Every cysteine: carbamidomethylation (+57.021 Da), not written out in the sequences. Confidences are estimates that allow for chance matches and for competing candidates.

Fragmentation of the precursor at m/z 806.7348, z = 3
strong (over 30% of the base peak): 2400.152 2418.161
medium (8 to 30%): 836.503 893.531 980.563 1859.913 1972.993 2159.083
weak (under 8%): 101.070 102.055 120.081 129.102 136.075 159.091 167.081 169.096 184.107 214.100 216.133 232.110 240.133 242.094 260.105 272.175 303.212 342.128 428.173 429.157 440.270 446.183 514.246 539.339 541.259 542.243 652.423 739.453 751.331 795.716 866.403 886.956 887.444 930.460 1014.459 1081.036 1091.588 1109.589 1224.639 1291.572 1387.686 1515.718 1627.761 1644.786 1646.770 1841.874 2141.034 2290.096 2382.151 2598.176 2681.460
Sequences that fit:
  QMWISKQEYDESGPSIVHRK | high
Intensity explained: 60% | Bonds covered: 17 of 19 | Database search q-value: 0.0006 | Order not shown by the fragments: Q7-E8, R19-K20
Labelled peaks:
m/z 101.070: a1
m/z 102.055: immonium E
m/z 129.102: y1-H2O
m/z 136.075: immonium Y
m/z 159.091: immonium W
m/z 216.133: internal-SK
m/z 232.110: a2
m/z 242.094: b2-H2O
m/z 260.105: b2
m/z 303.212: y2
m/z 428.173: b3-H2O
m/z 429.157: b3-NH3
m/z 440.270: y3
m/z 446.183: b3
m/z 539.339: y4
m/z 541.259: b4-H2O
m/z 542.243: b4-NH3
m/z 652.423: y5
m/z 739.453: y6
m/z 836.503: y7
m/z 886.956: y15++
m/z 893.531: y8
m/z 930.460: y16++
m/z 980.563: y9
m/z 1014.459: b8-NH3
m/z 1091.588: y10-H2O
m/z 1109.589: y10
m/z 1224.639: y11
m/z 1291.572: b10-H2O
m/z 1387.686: y12
m/z 1627.761: y14-NH3
m/z 1644.786: y14
m/z 1859.913: y16
m/z 1972.993: y17
m/z 2159.083: y18
m/z 2290.096: y19
m/z 2418.161: precursor

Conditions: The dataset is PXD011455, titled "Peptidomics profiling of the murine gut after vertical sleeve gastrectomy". The sample is from Mus musculus. A protease was not used on the sample before the peptides were measured. The mass spectrometer used for acquisition was Q Exactive.